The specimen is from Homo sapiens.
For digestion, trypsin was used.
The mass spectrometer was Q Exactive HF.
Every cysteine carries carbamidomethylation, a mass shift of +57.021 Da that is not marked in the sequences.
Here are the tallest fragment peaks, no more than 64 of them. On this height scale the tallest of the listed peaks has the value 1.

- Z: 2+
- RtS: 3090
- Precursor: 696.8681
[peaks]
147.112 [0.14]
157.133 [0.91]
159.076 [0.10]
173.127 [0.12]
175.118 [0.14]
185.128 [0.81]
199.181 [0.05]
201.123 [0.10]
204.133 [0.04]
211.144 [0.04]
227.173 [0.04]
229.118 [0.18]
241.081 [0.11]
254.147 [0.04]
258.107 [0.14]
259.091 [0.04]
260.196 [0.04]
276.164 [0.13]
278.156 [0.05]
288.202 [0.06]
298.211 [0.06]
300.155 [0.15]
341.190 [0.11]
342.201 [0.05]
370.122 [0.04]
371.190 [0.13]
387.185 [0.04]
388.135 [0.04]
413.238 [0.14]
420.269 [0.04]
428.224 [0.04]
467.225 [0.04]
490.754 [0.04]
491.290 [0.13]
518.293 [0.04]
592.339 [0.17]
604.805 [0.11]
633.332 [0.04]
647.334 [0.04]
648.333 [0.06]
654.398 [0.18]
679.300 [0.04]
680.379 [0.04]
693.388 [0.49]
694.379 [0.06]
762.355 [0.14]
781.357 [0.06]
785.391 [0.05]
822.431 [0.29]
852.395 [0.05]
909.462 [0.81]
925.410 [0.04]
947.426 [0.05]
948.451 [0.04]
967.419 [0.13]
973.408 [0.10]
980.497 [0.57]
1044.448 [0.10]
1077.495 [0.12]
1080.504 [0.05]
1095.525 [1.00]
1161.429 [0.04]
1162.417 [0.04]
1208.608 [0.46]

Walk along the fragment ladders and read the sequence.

Neutral precursor mass: 1391.722 Da, from m/z 696.8681 at charge 2+.

The y ladder begins at 19.018 (water plus a proton) and is read from the C-terminus:
y1 147.112: +128.094 = K
y(n) 491.290: +344.178 = a gap, not read here
y(n) 592.339: +101.049 = T
y(n) 693.388: +101.049 = T
y(n) 822.431: +129.043 = E
y(n) 909.462: +87.031 = S
y(n) 980.497: +71.035 = A
y(n) 1095.525: +115.028 = D
y(n) 1208.608: +113.083 = L/I
Final y -> MH+: 184.12 = a gap (could be A + L/I, in either order)

From the N-terminus, the b series, with one proton (1.007) as its origin:
b2 185.128: +184.121 = a gap (could be A + L/I, in either order)
b3 298.211: +113.083 = L/I
b4 413.238: +115.027 = D

Partial sequence: [184.121]LDASETT[344.178]K. Read L as L or I.

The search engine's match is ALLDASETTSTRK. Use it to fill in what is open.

- AL: calculated 184.121, observed 184.121
- STR: calculated 344.181, observed 344.178
The peptide's calculated mass is 1391.726 Da.

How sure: high
Peak labels:
y10	1095.525
a2	157.133
b2	185.128
y8	909.462
y9	980.497
y6	693.388
y11	1208.608
y7	822.431
internal LD	229.118
y5	592.339
internal LDA	300.155
y1	147.112
b4	413.238
y4	491.290
y11 2+	604.805
internal AS	159.076
internal LD-CO	201.123
b3	298.211
internal LL-CO	199.181
internal LLD	342.201
internal LL	227.173
y9 2+	490.754
internal LDAS	387.185